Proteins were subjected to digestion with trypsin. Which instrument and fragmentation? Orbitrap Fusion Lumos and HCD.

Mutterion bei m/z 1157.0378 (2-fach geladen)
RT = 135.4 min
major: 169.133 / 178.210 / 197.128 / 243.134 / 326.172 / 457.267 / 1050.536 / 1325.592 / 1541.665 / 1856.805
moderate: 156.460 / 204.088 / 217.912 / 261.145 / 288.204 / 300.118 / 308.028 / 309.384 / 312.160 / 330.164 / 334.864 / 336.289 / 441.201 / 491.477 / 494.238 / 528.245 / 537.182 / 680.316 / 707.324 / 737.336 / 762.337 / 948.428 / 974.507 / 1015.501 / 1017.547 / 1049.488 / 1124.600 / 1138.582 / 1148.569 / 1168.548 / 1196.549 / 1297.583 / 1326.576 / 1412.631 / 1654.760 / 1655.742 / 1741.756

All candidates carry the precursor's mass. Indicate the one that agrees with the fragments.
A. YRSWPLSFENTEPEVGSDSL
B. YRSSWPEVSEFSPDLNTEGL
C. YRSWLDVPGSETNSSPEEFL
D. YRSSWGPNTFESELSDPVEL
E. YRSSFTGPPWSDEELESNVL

(D)
Per candidate, the matched b and y ions number 0 for A, 2 for B, 0 for C, 13 for D and 1 for E.

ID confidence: confident, 99%
Fragment matches: 261.145 y2, 457.267 y4, 494.238 b4, 680.316 b5, 737.336 b6, 948.428 b8, 1049.488 b9, 1196.549 b10, 1325.592 b11, 1412.631 b12, 1541.665 b13, 1654.760 b14, 1856.805 b16, 243.134 y2-H2O, 762.337 b13-H2O++, 1168.548 a10, 169.133 internal-PV-CO, 197.128 internal-PV, 300.118 internal-SDP, 326.172 internal-PVE, 330.164 internal-SEL, 441.201 internal-DPVE